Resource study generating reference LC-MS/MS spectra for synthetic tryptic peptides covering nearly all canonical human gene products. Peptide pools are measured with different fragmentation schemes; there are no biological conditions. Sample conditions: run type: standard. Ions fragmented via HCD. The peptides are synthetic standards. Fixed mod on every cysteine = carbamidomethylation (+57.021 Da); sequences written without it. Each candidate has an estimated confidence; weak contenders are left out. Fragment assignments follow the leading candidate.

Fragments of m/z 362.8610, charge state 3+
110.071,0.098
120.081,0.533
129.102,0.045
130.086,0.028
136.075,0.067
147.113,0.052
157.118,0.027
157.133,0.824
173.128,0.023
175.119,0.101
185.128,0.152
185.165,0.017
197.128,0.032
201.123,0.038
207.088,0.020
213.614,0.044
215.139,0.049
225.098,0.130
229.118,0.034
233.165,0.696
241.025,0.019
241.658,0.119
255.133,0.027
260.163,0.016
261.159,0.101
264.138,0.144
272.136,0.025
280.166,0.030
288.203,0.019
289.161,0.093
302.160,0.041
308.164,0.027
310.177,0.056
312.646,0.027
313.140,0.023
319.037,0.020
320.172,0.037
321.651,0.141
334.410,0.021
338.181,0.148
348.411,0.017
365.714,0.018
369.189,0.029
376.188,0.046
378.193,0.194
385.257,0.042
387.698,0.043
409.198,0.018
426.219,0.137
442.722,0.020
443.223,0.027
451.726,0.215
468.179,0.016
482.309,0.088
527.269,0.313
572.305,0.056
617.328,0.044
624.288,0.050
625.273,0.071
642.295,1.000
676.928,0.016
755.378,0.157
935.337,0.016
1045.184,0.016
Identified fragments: 642.30 [y5], 157.13 [a2], 233.17 [int IF-CO], 120.08 [F immonium], 527.27 [y4], 451.73 [y7^2], 378.19 [y6^2], 755.38 [y6], 185.13 [b2], 264.14 [y4^2], 321.65 [y5^2], 426.22 [y3], 175.12 [y1], 261.16 [int IF], 110.07 [H immonium], 289.16 [y2], 625.27 [y5-NH3], 624.29 [y5-H2O], 376.19 [int FID], 213.61 [y3^2], 201.12 [int ID-CO], 229.12 [int ID], 369.19 [y6-H2O^2], 312.65 [y5-H2O^2], 255.13 [y4-H2O^2], 272.14 [y2-NH3], 313.14 [y5-NH3^2], 442.72 [y7-H2O^2], 409.20 [y3-NH3]
Likeliest peptide: AIFIDTHNR
Confidence: almost certain, 99%
Chemical formula: C48H75N15O14; Calculated monoisotopic mass: 1085.5618 Da; Mass error: -0.6 ppm; Bonds covered: 7 of 8; Neutral mass: 1085.561 Da; Residues the ladder does not order: A1-I2